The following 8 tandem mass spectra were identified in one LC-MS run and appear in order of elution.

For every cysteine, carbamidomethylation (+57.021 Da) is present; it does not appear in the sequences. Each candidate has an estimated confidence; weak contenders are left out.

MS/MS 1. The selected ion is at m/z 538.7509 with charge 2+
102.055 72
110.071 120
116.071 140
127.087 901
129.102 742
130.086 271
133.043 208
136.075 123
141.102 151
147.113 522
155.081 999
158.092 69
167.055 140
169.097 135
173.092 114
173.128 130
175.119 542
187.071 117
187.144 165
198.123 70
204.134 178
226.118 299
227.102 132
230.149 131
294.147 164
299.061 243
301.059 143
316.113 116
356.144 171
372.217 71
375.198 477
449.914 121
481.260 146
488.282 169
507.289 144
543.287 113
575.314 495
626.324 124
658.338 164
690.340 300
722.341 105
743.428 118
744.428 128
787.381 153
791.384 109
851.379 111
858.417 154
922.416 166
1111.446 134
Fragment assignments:
147.113	y1 +K
294.147	y2 +M(ox)
722.341	y6
851.379	y7 +E
922.416	y8 +A
155.081	b2 +GP
226.118	b3 +A
129.102	y1-H2O
130.086	y1-NH3
230.149	y2-CH4SO
658.338	y6-CH4SO
787.381	y7-CH4SO
858.417	y8-CH4SO
127.087	a2
198.123	a3
316.113	int(EAD)
102.055	immonium E
Candidate: GPAEADELM(ox)K
Estimated confidence: 0.99
Calculated monoisotopic mass: 1075.4856 Da
Bonds covered: 5 of 9
Source protein: Glucose-6-phosphate 1-dehydrogenase (G6PD, F7DMG5)
Protein positions: 528-537

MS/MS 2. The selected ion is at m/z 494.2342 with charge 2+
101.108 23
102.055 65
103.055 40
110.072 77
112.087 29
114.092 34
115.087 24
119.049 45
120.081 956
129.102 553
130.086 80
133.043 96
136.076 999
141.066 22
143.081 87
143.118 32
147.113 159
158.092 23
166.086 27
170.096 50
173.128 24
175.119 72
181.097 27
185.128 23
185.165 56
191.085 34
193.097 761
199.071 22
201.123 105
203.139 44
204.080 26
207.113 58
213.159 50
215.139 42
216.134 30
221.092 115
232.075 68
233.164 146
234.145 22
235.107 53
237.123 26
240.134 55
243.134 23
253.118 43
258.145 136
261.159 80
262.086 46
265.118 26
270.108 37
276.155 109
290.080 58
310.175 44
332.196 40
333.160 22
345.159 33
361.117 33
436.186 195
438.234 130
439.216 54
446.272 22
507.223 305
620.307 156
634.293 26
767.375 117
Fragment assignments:
147.113	y1 +K
276.155	y2 +E
436.186	y3 +C
507.223	y4 +A
620.307	y5 +L
767.375	y6 +F
221.092	b2 +GY
129.102	y1-H2O
130.086	y1-NH3
258.145	y2-H2O
193.097	a2
185.128	int(LA)
204.080	int(AC-CO)
232.075	int(AC)
233.164	int(FL-CO)
261.159	int(FL)
262.086	int(CE-CO)
290.080	int(CE)
332.196	int(FLA)
345.159	int(LAC)
361.117	int(ACE)
101.108	immonium K
102.055	immonium E
120.081	immonium F
133.043	immonium C(cam)
136.076	immonium Y
Candidate: GYFLACEK
Estimated confidence: 0.99
Calculated monoisotopic mass: 986.4532 Da
Bonds covered: 6 of 7

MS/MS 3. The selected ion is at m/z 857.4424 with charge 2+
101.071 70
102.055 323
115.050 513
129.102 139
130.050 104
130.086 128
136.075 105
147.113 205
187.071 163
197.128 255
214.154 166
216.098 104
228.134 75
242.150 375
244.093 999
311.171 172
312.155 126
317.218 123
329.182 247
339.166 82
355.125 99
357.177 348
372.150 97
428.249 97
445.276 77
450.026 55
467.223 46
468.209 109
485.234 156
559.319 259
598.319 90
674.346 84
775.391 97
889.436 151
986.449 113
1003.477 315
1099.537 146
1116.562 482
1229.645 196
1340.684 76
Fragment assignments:
147.113	y1 +K
317.218	y3 +GI
445.276	y4 +Q
559.319	y5 +N
674.346	y6 +D
775.391	y7 +T
889.436	y8 +N
1003.477	y9 +N
1116.562	y10 +L
1229.645	y11 +I
115.050	b2 +GG
244.093	b3 +E
357.177	b4 +I
485.234	b5 +Q
598.319	b6 +I
129.102	y1-H2O
130.086	y1-NH3
428.249	y4-NH3
986.449	y9-NH3
1099.537	y10-NH3
1340.684	y12-NH3
339.166	b4-H2O
467.223	b5-H2O
468.209	b5-NH3
216.098	a3
329.182	a4
187.071	int(GE)
214.154	int(IQ-CO)
228.134	int(LN)
242.150	int(IQ)
101.071	immonium Q
102.055	immonium E
Candidate: GGEIQILNNTDNQGIK
Estimated confidence: 0.99
Calculated monoisotopic mass: 1712.8693 Da
Bonds covered: 13 of 15
Source protein: IQ motif containing GTPase activating protein 2 (IQGAP2, F6V6L8)
Protein positions: 856-871

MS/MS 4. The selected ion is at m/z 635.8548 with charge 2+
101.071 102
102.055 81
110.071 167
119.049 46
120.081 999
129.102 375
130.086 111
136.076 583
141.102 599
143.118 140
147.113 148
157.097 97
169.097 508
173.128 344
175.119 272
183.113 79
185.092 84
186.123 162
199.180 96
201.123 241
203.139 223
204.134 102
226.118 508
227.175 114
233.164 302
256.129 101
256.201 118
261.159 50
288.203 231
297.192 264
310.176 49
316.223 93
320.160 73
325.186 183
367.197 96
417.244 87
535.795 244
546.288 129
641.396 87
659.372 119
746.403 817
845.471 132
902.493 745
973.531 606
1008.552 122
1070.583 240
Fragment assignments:
175.119	y1 +R
288.203	y2 +L
417.244	y3 +E
546.288	y4 +E
659.372	y5 +L
746.403	y6 +S
845.471	y7 +V
902.493	y8 +G
973.531	y9 +A
1070.583	y10 +P
535.795	y10++
201.123	b2 +LS
183.113	b2-H2O
173.128	a2
226.118	int(PAG)
256.129	int(SPA)
325.186	int(PAGV)
102.055	immonium E
Candidate: LSPAGVSLEELR
Estimated confidence: 0.99
Calculated monoisotopic mass: 1269.6929 Da
Bonds covered: 10 of 11
Source protein: Lymphocyte specific protein 1 (LSP1, A0A9L0SA76)
Protein positions: 331-342

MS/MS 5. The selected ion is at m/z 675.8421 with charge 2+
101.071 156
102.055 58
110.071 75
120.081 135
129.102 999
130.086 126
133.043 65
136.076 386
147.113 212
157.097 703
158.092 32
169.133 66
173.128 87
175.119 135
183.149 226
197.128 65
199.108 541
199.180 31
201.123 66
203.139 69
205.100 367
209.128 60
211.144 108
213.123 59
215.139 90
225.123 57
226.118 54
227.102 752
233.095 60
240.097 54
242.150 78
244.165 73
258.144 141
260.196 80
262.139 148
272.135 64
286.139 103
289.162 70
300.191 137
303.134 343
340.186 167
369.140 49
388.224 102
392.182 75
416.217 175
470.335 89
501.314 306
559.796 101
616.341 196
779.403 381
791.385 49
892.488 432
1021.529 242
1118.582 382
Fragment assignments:
175.119	y1 +R
289.162	y2 +N
501.314	y4 +LV
616.341	y5 +D
779.403	y6 +Y
892.488	y7 +L
1021.529	y8 +E
1118.582	y9 +P
559.796	y9++
233.095	b2 +TM
158.092	y1-NH3
272.135	y2-NH3
205.100	a2
340.186	int(PEL)
392.182	int(LYD)
102.055	immonium E
136.076	immonium Y
Candidate: TMPELYDLVNR
Estimated confidence: 0.99
Calculated monoisotopic mass: 1349.6649 Da
Bonds covered: 8 of 10

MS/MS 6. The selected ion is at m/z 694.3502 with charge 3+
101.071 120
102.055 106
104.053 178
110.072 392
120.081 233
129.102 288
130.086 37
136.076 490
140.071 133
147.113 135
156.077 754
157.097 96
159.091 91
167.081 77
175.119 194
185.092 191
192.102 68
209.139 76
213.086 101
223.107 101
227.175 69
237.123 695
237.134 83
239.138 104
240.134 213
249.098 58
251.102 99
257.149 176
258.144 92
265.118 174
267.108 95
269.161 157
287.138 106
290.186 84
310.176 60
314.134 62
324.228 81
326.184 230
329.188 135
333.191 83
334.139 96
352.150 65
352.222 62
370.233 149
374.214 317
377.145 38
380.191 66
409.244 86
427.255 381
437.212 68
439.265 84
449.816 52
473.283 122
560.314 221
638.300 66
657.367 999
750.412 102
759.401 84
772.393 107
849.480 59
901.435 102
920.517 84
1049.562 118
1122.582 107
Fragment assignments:
175.119	y1 +R
374.214	y4 +GAA
473.283	y5 +V
560.314	y6 +S
657.367	y7 +P
329.188	y7++
772.393	y8 +D
901.435	y9 +E
258.144	b3 +GSI
750.412	b7
849.480	b8 +V
920.517	b9 +A
1049.562	b10 +E
240.134	b3-H2O
380.191	int(LEH)
437.212	int(EHVA)
102.055	immonium E
104.053	immonium M
110.072	immonium H
Candidate: GSILLEHVAEMEDPSVGAAR
Estimated confidence: 0.99
Calculated monoisotopic mass: 2080.0259 Da
Bonds covered: 12 of 19
Source protein: Hexokinase-3 (HK3, F6Z3G9)
Protein positions: 345-364

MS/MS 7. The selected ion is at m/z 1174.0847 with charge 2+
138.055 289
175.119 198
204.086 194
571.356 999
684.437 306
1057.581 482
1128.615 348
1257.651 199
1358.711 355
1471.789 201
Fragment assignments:
175.119	y1 +R
571.356	y5
684.437	y6 +L
1057.581	y10
1128.615	y11 +A
1257.651	y12 +E
1358.711	y13 +T
1471.789	y14 +L
Candidate: LSLQNCCLTEAGCGVLPSVLR
Estimated confidence: 0.90
Calculated monoisotopic mass: 2346.1494 Da
Bonds covered: 8 of 20
Source protein: Ribonuclease inhibitor (RNH1, A0A3Q2GW51)
Protein positions: 312-332

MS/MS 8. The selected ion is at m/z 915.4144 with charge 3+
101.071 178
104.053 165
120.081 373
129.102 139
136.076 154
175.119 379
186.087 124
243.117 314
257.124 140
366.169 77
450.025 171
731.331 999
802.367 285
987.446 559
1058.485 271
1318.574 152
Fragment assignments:
175.119	y1 +R
731.331	y6
366.169	y6++
802.367	y7 +A
987.446	y9 +GQ
1058.485	y10 +A
1318.574	y12 +EM
186.087	int(GQ)
257.124	int(AGQ)
101.071	immonium Q
104.053	immonium M
120.081	immonium F
Candidate: FGQDFNTFLEAGVEMAGQAPSQEDR
Estimated confidence: 0.90
Calculated monoisotopic mass: 2743.2184 Da
Bonds covered: 6 of 24
Source protein: Talin 1 (TLN1, A0A9L0T6A2)
Protein positions: 1274-1298

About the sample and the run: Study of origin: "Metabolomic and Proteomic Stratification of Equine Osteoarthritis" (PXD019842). The sample derives from Equus caballus. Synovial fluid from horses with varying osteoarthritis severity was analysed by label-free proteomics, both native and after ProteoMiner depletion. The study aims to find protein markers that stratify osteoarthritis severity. Conditions of this sample: material: synovial fluid; extract: ProteoMiner depleted. Proteins were digested with trypsin. Analysis was carried out on Q Exactive.